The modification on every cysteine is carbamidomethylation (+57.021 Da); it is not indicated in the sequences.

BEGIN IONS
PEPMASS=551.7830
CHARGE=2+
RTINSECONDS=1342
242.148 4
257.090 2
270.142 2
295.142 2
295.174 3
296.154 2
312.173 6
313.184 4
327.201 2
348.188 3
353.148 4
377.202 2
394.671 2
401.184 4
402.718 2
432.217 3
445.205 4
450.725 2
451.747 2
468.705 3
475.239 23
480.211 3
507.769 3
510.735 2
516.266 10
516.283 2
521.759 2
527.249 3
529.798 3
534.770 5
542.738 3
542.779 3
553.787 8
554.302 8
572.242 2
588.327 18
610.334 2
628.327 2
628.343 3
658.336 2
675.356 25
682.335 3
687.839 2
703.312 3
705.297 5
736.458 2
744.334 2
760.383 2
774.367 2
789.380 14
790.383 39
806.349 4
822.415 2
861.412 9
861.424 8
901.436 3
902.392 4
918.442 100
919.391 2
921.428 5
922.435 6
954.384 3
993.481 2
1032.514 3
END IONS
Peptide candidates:
  ALGADSLYHR	secure
Elemental formula: C48H75N15O15; Calculated mass: 1101.5567 Da; Precursor error: -4.8 ppm; Matched intensity: 60%; Bonds covered: 8 of 9; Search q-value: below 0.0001; Source protein: Ceramide hydroxylase (cerH, A0A0H3C677); Cleavage: one end was not made by the enzyme; Residues the ladder does not order: H9-R10
Explained peaks: 242.148 b3, 295.174 b4-H2O, 312.173 y2, 313.184 b4, 450.725 y8-H2O++, 475.239 y3, 516.266 y9++, 542.779 precursor-H2O++, 588.327 y4, 628.327 b7, 658.336 y5-NH3, 675.356 y5, 790.383 y6, 861.424 y7, 918.442 y8

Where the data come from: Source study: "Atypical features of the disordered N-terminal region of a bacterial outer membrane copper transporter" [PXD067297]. Sample: Caulobacter vibrioides NA1000. Sample details: strain: NA1000; medium: PYE. Protein cleavage by trypsin. Spectra were acquired on timsTOF Pro.